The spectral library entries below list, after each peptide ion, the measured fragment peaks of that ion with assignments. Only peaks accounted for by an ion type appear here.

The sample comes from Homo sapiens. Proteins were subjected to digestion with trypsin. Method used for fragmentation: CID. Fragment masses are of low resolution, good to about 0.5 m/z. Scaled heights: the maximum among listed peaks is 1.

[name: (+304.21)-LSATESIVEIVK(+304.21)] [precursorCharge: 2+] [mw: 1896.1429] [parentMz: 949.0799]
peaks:
418.4, 0.38 <b1>
451.4, 1.00 <y1>
505.5, 0.19 <b2>
550.6, 0.75 <y2>
576.5, 0.25 <b3>
663.6, 0.52 <y3>
677.7, 0.21 <b4>
792.7, 0.79 <y4>
806.7, 0.54 <b5>
875.7, 0.20 <b6-H2O>
891.8, 0.75 <y5>
893.7, 0.44 <b6>
940.3, 0.23 <precursor-H2O^2+>
988.8, 0.53 <b7-H2O>
1005.0, 0.26 <y6>
1006.8, 0.62 <b7>
1092.0, 0.44 <y7>
1105.9, 0.90 <b8>
1106.9, 0.23 <b8 isotope>
1221.0, 0.23 <y8>
1235.0, 0.97 <b9>
1236.0, 0.15 <b9 isotope>
1322.1, 0.27 <y9>
1348.1, 0.78 <b10>
1349.1, 0.14 <b10 isotope>
1393.1, 0.19 <y10>
1447.1, 0.90 <b11>
1480.2, 0.58 <y11>
$$$$
Conf.: 99%

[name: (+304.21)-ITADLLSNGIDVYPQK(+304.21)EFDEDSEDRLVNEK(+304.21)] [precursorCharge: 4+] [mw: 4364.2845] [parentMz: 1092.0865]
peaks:
451.4, 0.16 <y1>
697.5, 0.25 <y9^2+>
705.5, 0.24 <b4>
818.6, 0.27 <b5>
819.7, 0.33 <y11^2+>
896.3, 0.50 <y17^3+>
931.7, 0.31 <b6>
932.8, 0.10 <b6 isotope>
950.7, 0.49 <y18^3+ or y13^2+>
983.7, 0.66 <y19^3+>
1022.1, 0.19 <y20^3+>
1116.9, 0.10 <y23^3+>
1145.9, 0.21 <y24^3+>
1160.4, 0.11 <b16-H2O^2+>
1224.9, 0.17 <b17-H2O^2+ or b27^3+>
1302.8, 0.13 <b10>
1316.9, 0.27 <y29^3+>
1344.0, 1.00 <y17^2+>
1365.1, 0.21 <b19^2+>
1393.9, 0.12 <y9>
1418.0, 0.18 <b11>
1425.3, 0.19 <y18^2+>
1475.0, 0.13 <y19^2+>
1487.2, 0.22 <b21^2+>
1532.3, 0.10 <y20^2+>
1652.7, 0.10 <b24^2+>
1680.2, 0.12 <b13>
$$$$
Conf.: 99%

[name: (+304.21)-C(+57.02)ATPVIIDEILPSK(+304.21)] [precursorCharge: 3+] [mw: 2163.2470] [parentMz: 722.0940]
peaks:
318.4, 0.03 <y3^2+>
451.3, 0.04 <y1>
530.6, 0.12 <b7^2+>
538.4, 0.03 <y2>
578.9, 0.03 <b8-H2O^2+>
587.8, 0.04 <b8^2+>
635.5, 1.00 <y3>
636.4, 0.29 <y3 isotope>
643.5, 0.02 <b9-H2O^2+>
652.6, 0.38 <b9^2+>
708.9, 0.45 <b10^2+>
748.5, 0.08 <y4>
749.5, 0.03 <y4 isotope>
765.7, 0.95 <b11^2+>
833.5, 0.03 <b5>
946.6, 0.05 <b6>
947.6, 0.02 <b6 isotope>
1059.7, 0.02 <b7>
1060.7, 0.01 <b7 isotope>
$$$$
Conf.: 99%

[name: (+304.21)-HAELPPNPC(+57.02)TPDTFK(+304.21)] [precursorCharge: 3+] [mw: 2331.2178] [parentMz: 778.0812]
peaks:
427.1, 0.09 <b5^2+>
451.5, 0.16 <y1>
456.7, 0.11 <y5^2+>
507.1, 0.05 <y6^2+>
532.6, 0.15 <b7^2+>
580.9, 0.07 <b8^2+>
598.6, 0.19 <y2>
626.6, 0.14 <y8-H2O^2+>
635.7, 1.00 <y8^2+>
642.6, 0.07 <b3>
660.9, 0.06 <b9^2+>
699.6, 0.12 <y3>
702.7, 0.41 <b10-H2O^2+>
711.8, 0.52 <b10^2+>
755.6, 0.79 <b4>
756.6, 0.29 <b4 isotope>
789.9, 0.77 <y11^2+>
814.5, 0.06 <y4>
817.8, 0.13 <b12^2+>
846.3, 0.12 <y12^2+>
868.4, 0.13 <b13^2+>
911.7, 0.73 <y5>
912.7, 0.35 <y5 isotope>
1012.8, 0.10 <y6>
1063.8, 0.40 <b7>
1064.7, 0.22 <b7 isotope>
1269.9, 0.09 <y8>
1270.9, 0.07 <y8 isotope>
$$$$
Conf.: 99%

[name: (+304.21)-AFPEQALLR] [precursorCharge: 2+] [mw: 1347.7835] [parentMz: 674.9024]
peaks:
348.3, 0.29 <a1>
376.3, 0.51 <b1>
401.5, 0.13 <y3>
495.3, 0.16 <a2>
523.4, 0.83 <b2>
600.4, 0.84 <y5>
666.0, 0.51 <precursor-H2O^2+>
721.6, 0.14 <a4>
731.5, 0.14 <b4-H2O>
749.6, 0.74 <b4>
826.6, 0.69 <y7>
827.5, 0.17 <y7 isotope>
948.6, 0.16 <b6>
973.7, 1.00 <y8>
974.8, 0.21 <y8 isotope>
1061.7, 0.22 <b7>
1174.8, 0.47 <b8>
$$$$
Conf.: 99%